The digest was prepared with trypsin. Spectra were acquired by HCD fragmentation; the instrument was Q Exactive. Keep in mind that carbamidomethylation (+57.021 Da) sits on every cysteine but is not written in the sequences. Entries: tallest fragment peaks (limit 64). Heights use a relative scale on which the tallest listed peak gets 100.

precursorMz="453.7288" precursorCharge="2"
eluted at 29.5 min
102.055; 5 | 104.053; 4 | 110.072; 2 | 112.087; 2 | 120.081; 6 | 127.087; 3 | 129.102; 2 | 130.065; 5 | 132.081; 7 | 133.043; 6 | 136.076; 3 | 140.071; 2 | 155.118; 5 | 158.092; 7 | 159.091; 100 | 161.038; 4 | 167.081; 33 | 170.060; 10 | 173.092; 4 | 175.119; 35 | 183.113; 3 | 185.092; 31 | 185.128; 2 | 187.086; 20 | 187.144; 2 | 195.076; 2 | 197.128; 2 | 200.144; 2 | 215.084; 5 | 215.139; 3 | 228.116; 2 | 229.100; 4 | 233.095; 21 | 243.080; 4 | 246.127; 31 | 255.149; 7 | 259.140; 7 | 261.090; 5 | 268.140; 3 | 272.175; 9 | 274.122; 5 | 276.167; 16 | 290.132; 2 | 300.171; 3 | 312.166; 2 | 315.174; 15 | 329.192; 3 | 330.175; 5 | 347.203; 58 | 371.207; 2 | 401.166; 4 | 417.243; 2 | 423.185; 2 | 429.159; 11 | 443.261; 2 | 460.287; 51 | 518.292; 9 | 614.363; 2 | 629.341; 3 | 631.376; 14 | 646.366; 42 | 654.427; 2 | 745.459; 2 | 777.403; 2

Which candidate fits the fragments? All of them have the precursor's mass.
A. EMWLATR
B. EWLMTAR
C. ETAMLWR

Option: A; peptide: EMWLATR. Per candidate, the matched b and y ions number 7 for A, 3 for B and 2 for C.

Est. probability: 99%
Assignments:
* 175.12 = y1
* 276.17 = y2
* 347.20 = y3
* 460.29 = y4
* 646.37 = y5
* 777.40 = y6
* 261.09 = b2
* 158.09 = y1-NH3
* 259.14 = y2-NH3
* 329.19 = y3-H2O
* 330.18 = y3-NH3
* 443.26 = y4-NH3
* 629.34 = y5-NH3
* 315.17 = y5-NH3(2+)
* 243.08 = b2-H2O
* 429.16 = b3-H2O
* 102.06 = a1
* 233.10 = a2
* 173.09 = int AT
* 185.13 = int LA
* 272.18 = int WL-CO
* 300.17 = int WL
* 371.21 = int WLA
* 104.05 = immonium M
* 112.09 = immonium R-NH3
* 159.09 = immonium W